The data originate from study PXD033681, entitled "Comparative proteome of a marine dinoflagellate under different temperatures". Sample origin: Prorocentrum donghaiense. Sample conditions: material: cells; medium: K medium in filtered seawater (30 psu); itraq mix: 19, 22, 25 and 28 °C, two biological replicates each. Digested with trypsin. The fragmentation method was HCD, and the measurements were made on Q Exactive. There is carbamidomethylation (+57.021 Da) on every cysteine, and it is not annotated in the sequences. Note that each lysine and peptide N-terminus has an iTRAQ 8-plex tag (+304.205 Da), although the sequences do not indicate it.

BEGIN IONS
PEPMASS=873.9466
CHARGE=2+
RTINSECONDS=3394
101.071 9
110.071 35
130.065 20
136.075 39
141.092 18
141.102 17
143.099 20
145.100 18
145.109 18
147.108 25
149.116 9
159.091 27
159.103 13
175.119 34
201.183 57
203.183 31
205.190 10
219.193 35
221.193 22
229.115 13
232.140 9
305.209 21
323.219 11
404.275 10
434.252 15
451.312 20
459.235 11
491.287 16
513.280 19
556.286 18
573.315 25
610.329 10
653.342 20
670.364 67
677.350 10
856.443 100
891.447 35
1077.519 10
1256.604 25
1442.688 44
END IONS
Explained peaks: y1 at 175.119 | y2 at 232.140 | y5 at 573.315 | y6 at 670.364 | y7 at 856.443 | y11 at 1256.604 | b1 at 491.287 | b3 at 677.350 | b5 at 891.447 | b6 at 1077.519 | y4-17 at 459.235 | y5-17 at 556.286 | y6-17 at 653.342 | int EV at 229.115 | immonium W at 159.091 | intact tag at 305.209
Best match: WGEVDWPPPFGR
Estimated confidence: near certain
Elemental formula: C77[13C]7H115N20[15N]O20; Error: -2.6 ppm; Bonds covered: 7 of 11; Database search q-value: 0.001; Stretches of unproven order: G2-E3, V4-D5, P8-F10